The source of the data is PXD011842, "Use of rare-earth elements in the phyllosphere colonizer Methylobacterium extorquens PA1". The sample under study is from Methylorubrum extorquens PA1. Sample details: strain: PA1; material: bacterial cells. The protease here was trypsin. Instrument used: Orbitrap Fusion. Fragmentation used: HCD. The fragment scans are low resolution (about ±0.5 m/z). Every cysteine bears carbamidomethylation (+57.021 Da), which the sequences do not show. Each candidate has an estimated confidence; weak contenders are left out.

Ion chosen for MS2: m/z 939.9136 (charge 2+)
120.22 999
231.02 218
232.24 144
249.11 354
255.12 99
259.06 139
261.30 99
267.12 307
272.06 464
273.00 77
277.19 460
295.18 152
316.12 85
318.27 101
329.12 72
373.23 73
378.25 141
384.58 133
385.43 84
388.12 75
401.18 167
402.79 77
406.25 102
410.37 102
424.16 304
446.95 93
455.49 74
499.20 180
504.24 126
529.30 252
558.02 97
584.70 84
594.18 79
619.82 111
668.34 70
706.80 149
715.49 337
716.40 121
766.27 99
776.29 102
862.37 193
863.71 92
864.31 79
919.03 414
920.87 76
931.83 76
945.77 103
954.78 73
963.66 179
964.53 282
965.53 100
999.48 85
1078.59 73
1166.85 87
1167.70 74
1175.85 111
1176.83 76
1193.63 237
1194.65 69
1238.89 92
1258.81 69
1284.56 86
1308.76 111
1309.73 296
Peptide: EFFFDDDTFTDNLPR
P(correct): 99%
Chemical formula: C86H115N19O29; Monoisotopic mass: 1877.8108 Da; Backbone bonds with an ion: 10 of 14; Protein: Hopanoid biosynthesis associated radical SAM protein HpnJ (hpnJ, A0A1S1P5S0); Position in protein: 248-262; Species: Methylorubrum extorquens; Precursor neutral mass: 1877.813 Da
Identified fragments:
- 272.06: y2
- 499.20: y4
- 715.49: y6
- 862.37: y7
- 963.66: y8
- 1078.59: y9
- 1193.63: y10
- 1308.76: y11
- 277.19: b2
- 424.16: b3
- 255.12: y2-NH3
- 259.06: b2-H2O
- 406.25: b3-H2O
- 668.34: b5-H2O
- 999.48: b8-H2O
- 249.11: a2
- 120.22: immonium F
- 716.40: y6 iso1
- 1194.65: y10 iso1